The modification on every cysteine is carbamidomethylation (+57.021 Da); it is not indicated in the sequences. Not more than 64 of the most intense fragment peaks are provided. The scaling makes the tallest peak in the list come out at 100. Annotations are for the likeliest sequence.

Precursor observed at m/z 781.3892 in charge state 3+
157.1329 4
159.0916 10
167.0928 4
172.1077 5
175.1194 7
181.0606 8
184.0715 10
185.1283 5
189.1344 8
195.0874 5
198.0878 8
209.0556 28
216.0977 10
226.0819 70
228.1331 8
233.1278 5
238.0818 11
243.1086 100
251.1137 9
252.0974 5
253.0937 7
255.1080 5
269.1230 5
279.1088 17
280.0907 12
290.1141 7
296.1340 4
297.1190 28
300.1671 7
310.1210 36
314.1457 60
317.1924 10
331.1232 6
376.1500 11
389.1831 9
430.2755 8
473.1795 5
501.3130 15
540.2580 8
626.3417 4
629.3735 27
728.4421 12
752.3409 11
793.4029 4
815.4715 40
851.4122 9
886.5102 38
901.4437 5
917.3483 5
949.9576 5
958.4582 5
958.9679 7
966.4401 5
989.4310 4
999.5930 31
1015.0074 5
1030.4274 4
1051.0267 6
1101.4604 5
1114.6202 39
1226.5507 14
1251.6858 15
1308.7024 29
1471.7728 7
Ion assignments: 157.1329 -> int(AL-CO) | 167.0928 -> int(GH-CO) | 172.1077 -> y1-NH3+ | 185.1283 -> int(AL) | 189.1344 -> y1+ | 195.0874 -> int(GH) | 198.0878 -> int(NT-H2O) | 216.0977 -> int(NT) | 226.0819 -> b2-NH3+ | 228.1331 -> int(LN) | 243.1086 -> b2+ | 253.0937 -> int(HD) | 296.1340 -> b3-H2O+ | 297.1190 -> b3-NH3+ | 300.1671 -> y2-NH3+ | 314.1457 -> b3+ | 317.1924 -> y2+ | 331.1232 -> int(NTD) | 430.2755 -> y3+ | 473.1795 -> int(YGHD) | 501.3130 -> y4+ | 626.3417 -> y11++ | 629.3735 -> y5+ | 728.4421 -> y6+ | 793.4029 -> y14++ | 815.4715 -> y7+ | 886.5102 -> y8+ | 901.4437 -> y16++ | 949.9576 -> y17-NH3++ | 958.4582 -> y17++ | 958.9679 -> y17++ M+1 | 999.5930 -> y9+ | 1015.0074 -> y18++ | 1114.6202 -> y10+ | 1251.6858 -> y11+ | 1308.7024 -> y12+ | 1471.7728 -> y13+
Candidates, best first:
  NQALNTDNYGHDLASVQALQR[Methyl] (90%)
Modified residues: methylation on R21
Monoisotopic mass: 2341.1411 Da
Matched intensity: 71%
From protein: Spectrin alpha chain, non-erythrocytic 1 (Sptan1, P16546)
Protein positions: 1253-1273
Taxon: Mus musculus
Neutral mass: 2341.146 Da
Order not fixed by the main ion series: N1-Q2, T6-D7

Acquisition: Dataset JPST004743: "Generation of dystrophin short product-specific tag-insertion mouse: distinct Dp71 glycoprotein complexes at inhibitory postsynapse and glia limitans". Source species: Mus musculus. The sample was digested using trypsin. Setup: Q Exactive, HCD.